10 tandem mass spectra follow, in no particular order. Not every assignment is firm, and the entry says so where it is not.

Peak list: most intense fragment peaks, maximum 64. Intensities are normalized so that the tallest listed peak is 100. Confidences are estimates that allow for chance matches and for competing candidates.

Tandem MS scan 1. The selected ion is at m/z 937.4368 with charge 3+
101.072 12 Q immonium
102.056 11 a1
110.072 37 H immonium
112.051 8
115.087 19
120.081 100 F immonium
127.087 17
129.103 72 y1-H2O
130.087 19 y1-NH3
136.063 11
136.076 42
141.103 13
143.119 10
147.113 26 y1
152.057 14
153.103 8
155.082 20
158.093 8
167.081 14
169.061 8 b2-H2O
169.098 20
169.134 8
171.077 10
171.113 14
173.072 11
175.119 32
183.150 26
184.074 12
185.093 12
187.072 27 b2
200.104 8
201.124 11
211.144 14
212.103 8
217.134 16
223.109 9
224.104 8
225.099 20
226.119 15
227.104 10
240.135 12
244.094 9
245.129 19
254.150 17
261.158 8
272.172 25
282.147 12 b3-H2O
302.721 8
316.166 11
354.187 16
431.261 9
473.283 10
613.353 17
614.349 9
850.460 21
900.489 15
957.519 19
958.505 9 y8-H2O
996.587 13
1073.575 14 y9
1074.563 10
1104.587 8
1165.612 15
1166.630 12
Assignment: EGLGPC(+57.02)TFC(+57.02)SHPLLS(+79.97)PSEIQQMIK isolated at M+1, probability 55%; alternatively something else, probability 45%

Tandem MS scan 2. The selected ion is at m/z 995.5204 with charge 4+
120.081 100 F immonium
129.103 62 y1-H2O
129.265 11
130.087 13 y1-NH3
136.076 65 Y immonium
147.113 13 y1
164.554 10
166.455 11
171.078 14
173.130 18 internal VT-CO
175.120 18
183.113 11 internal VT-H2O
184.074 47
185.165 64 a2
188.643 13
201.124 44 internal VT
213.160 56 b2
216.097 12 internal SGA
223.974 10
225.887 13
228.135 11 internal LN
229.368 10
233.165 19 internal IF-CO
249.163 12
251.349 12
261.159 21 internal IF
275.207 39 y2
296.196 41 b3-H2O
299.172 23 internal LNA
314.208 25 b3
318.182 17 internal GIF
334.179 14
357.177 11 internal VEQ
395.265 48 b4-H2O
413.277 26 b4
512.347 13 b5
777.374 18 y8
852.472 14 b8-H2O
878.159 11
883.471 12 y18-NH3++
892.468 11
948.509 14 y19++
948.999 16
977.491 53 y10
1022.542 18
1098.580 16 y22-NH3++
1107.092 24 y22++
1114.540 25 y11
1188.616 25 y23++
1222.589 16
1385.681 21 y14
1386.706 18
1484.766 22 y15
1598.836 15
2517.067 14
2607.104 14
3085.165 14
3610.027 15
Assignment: IVTVVEQTMDGTSGALYGIFLNALVASLHTVGGGESDKK isolated at M+1, probability 80%; alternatively IVTVVEQTMDGTSGALYGIFLN(+0.98)ALVASLHTVGGGESDKK, probability 10%

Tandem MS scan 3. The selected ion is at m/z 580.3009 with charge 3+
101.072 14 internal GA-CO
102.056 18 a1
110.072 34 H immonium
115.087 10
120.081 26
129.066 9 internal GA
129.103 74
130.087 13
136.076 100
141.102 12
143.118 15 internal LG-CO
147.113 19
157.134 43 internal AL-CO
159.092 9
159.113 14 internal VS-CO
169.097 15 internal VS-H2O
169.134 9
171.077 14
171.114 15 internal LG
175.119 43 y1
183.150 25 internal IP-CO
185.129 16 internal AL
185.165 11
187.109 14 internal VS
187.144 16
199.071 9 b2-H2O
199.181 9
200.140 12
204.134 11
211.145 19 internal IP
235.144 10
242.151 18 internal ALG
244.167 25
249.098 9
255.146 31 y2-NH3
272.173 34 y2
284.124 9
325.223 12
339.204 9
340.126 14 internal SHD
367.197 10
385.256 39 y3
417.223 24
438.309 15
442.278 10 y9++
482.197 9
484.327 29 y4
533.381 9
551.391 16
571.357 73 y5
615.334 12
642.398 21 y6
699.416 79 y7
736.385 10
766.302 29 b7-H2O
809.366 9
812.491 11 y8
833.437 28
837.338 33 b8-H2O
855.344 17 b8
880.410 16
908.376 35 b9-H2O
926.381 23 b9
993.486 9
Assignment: ESEVSHDAALGASVIPR isolated at M+1, probability 99%
Backbone bonds with an ion: 9 of 16 | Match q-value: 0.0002 | Stretches of unproven order: E1-A8

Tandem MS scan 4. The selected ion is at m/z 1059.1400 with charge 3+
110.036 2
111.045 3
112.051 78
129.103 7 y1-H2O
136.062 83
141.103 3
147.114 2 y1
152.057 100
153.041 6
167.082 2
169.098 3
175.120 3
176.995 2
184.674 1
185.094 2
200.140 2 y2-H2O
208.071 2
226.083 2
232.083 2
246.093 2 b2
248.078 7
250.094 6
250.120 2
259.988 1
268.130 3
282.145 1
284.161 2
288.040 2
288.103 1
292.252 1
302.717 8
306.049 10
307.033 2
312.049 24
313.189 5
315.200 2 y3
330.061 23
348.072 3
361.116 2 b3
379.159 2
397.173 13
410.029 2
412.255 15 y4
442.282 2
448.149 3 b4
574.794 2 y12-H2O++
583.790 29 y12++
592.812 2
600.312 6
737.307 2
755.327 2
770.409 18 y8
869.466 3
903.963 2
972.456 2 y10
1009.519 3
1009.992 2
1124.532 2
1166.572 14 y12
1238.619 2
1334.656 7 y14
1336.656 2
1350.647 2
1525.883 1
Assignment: MNDSST(+79.97)PEPSKTQPSTAPAPPSDPSSSPPAK isolated at M+2, probability 25%; alternatively MNDSSTPEPSKTQPST(+79.97)APAPPSDPSSSPPAK isolated at M+2, probability 15%; alternatively MNDSSTPEPSKTQPS(+79.97)TAPAPPSDPSSSPPAK isolated at M+2, probability 15%; alternatively MNDSS(+79.97)TPEPSKTQPSTAPAPPSDPSSSPPAK isolated at M+2, probability 10%; alternatively something else, probability 35%

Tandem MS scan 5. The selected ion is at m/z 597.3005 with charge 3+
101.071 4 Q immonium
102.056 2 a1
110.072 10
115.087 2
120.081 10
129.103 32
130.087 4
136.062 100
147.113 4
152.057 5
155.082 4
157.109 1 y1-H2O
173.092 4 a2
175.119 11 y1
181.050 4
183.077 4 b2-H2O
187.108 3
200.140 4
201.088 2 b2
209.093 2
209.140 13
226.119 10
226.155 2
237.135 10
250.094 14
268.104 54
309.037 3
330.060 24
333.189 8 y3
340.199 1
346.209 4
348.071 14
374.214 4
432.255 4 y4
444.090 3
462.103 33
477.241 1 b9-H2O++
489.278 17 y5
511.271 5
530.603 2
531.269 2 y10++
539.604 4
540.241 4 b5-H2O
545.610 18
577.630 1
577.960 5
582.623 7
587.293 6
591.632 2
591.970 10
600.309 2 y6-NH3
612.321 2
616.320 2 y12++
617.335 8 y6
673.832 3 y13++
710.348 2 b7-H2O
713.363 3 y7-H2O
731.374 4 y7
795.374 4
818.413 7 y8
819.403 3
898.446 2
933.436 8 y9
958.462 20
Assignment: EANKDVAKDSNQGVGTR isolated at M+1, probability 99%
Backbone bonds with an ion: 12 of 16 | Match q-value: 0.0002 | Stretches of unproven order: E1-A2, N3-K4, V6-A7, G15-T16

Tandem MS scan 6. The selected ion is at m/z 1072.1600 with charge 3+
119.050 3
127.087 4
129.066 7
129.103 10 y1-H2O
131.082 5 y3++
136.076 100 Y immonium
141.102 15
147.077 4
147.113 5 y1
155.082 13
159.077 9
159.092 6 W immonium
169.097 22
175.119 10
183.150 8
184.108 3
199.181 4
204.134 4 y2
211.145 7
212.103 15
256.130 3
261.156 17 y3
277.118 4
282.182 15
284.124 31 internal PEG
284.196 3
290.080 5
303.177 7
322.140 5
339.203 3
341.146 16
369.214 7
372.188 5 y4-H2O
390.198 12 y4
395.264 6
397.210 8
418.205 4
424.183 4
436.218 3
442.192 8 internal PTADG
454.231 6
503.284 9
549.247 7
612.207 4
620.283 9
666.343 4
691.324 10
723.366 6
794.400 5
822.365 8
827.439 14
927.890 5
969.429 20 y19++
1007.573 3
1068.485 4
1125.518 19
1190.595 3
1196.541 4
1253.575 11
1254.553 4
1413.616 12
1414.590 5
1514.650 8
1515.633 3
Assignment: DFPEGPKYWRPTADGTRM(+15.99)EC(+57.02)VAVGSEGGK isolated at M+1, probability 60%; alternatively something else, probability 40%

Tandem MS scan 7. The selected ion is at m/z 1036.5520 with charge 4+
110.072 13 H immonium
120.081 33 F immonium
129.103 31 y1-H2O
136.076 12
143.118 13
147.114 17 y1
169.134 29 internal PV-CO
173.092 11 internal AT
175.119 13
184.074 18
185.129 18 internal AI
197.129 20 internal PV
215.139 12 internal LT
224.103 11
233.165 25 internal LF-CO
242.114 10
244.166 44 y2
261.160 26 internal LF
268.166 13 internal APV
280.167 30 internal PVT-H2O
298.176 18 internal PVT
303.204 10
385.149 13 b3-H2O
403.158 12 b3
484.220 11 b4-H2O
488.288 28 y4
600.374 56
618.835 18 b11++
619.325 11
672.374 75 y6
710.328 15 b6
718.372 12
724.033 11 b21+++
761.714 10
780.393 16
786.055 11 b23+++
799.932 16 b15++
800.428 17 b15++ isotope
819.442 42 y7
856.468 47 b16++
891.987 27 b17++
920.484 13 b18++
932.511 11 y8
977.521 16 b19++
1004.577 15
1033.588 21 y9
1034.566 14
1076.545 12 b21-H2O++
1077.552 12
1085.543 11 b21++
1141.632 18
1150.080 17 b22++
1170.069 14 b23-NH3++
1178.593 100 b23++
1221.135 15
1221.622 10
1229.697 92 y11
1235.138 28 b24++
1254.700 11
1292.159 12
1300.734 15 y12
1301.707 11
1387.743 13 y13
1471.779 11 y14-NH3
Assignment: DWTVAHGLTVRPPPAIAGNDTEGILATSAPVTLFPSPFPK isolated at M+2, probability 99%
Backbone bonds with an ion: 22 of 39 | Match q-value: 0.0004 | Stretches of unproven order: D1-T3, V4-H6, G7-R11, P12-A15, D20-T21, L25-T27, P30-V31, P35-S36, P37-F38

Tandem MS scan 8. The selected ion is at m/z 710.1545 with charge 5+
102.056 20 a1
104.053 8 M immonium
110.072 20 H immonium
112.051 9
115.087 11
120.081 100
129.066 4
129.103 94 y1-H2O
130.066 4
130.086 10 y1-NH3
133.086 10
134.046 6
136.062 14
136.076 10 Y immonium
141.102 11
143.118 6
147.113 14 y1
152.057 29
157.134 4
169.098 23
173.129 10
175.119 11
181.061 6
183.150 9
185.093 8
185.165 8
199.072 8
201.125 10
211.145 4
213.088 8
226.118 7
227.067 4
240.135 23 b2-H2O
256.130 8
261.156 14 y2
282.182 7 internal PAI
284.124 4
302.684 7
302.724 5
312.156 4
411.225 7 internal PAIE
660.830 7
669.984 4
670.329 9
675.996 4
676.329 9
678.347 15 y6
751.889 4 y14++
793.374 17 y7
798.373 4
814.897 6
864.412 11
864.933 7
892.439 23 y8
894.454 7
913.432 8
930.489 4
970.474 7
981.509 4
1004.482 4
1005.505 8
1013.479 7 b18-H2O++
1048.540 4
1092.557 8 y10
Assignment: EKSPPGYHDGRPVIMVLS(+79.97)PAIESIVDSSKDNK isolated at M+1, probability 45%; alternatively EKS(+79.97)PPGYHDGRPVIMVLSPAIESIVDSSKDNK isolated at M+1, probability 35%; alternatively EKSPPGY(+79.97)HDGRPVIMVLSPAIESIVDSSKDNK isolated at M+1, probability 10%

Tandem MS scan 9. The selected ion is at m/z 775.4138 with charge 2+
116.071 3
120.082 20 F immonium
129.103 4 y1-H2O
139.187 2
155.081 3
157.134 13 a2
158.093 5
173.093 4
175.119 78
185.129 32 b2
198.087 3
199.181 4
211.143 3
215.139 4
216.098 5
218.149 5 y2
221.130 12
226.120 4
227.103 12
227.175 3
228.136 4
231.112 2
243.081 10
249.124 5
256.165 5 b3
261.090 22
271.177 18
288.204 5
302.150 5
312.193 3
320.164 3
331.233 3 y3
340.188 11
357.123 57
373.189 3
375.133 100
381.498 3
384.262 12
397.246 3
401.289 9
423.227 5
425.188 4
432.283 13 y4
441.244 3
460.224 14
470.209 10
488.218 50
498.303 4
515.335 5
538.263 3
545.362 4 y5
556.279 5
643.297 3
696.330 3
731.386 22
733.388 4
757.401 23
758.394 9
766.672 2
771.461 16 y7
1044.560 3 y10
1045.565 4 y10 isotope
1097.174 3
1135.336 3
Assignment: LAATFASDPEITIAK isolated at M+2, probability 75%; alternatively something else, probability 25%

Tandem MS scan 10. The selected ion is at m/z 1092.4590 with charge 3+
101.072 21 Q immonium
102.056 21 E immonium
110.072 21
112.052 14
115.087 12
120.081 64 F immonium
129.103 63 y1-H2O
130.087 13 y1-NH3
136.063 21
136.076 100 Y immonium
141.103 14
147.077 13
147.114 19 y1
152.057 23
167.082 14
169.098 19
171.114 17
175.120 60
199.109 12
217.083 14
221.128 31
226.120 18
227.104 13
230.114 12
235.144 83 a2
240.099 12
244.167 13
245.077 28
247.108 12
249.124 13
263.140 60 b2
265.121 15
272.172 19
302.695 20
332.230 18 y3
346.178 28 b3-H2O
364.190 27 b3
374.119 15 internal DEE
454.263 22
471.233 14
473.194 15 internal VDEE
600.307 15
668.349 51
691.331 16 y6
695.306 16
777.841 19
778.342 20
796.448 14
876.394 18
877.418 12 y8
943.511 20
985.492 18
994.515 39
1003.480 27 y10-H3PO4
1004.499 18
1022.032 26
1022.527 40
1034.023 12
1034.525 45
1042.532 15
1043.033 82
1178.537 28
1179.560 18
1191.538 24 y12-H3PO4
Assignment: VYTFSEQSVDEEVEDEVSTGS(+79.97)SVDEDGKK isolated at M+1, probability 50%; alternatively VYTFSEQSVDEEVEDEVSTGSS(+79.97)VDEDGKK isolated at M+1, probability 15%; alternatively VYTFSEQSVDEEVEDEVS(+79.97)TGSSVDEDGKK isolated at M+1, probability 10%; alternatively VYTFSEQSVDEEVEDEVST(+79.97)GSSVDEDGKK isolated at M+1, probability 5%; alternatively something else, probability 20%

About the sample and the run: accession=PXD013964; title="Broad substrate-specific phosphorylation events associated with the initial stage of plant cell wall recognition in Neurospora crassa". Material from Neurospora crassa was analysed. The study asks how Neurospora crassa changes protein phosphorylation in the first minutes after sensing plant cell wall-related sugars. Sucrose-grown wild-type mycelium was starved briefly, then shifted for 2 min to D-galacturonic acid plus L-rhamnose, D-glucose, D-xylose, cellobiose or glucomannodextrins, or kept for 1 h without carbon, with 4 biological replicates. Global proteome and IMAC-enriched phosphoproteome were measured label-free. Protease for the digest: trypsin. Mass spectrometer: Q Exactive.